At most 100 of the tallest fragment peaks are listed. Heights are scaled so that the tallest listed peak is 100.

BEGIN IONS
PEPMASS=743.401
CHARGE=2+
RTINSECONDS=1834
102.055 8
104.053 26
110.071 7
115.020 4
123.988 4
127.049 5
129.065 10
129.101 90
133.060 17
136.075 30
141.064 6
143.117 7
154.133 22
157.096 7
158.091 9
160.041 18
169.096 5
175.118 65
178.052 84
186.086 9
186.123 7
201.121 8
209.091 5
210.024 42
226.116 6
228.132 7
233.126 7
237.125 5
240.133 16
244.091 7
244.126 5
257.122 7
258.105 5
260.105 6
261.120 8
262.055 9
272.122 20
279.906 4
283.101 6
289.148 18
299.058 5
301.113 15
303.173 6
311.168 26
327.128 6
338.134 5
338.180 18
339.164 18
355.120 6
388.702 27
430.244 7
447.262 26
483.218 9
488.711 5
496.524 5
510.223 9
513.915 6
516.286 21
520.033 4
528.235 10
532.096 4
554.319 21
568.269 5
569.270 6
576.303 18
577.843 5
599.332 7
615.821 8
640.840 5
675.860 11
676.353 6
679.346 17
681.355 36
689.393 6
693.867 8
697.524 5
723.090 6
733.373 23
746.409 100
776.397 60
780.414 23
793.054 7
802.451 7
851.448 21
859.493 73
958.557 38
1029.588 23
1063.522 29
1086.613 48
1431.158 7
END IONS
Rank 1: VGDQGAVLGIESGKR
Reliability: 99%
Mods: none; Chemical formula: C62H108N20O22; Monoisotopic mass: 1484.7947 Da; Intensity explained: 40%; Bonds covered: 12 of 14; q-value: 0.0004; Protein: Uncharacterized RNA methyltransferase SCO5901 (SCO5901, O54099); Residues: 330-344; Protein's organism: Streptomyces coelicolor
Peak labels: 175.118 [y1], 447.262 [y4], 576.303 [y5], 689.393 [y6], 746.409 [y7], 859.493 [y8], 958.557 [y9], 1029.588 [y10], 1086.613 [y11], 693.867 [y14^2+], 157.096 [b2], 272.122 [b3], 528.235 [b6], 158.091 [y1-NH3], 430.244 [y4-NH3], 599.332 [y12-NH3^2+], 510.223 [b6-H2O], 129.101 [a2], 244.126 [a3], 228.132 [internal GAV], 257.122 [internal QGA], 301.113 [internal GDQ], 102.055 [immonium E]

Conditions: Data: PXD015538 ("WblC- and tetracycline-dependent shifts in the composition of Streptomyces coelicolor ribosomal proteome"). Sample species: Streptomyces coelicolor A3(2). The enzyme used for digestion was trypsin. Fragmentation by HCD; spectra measured on Q Exactive.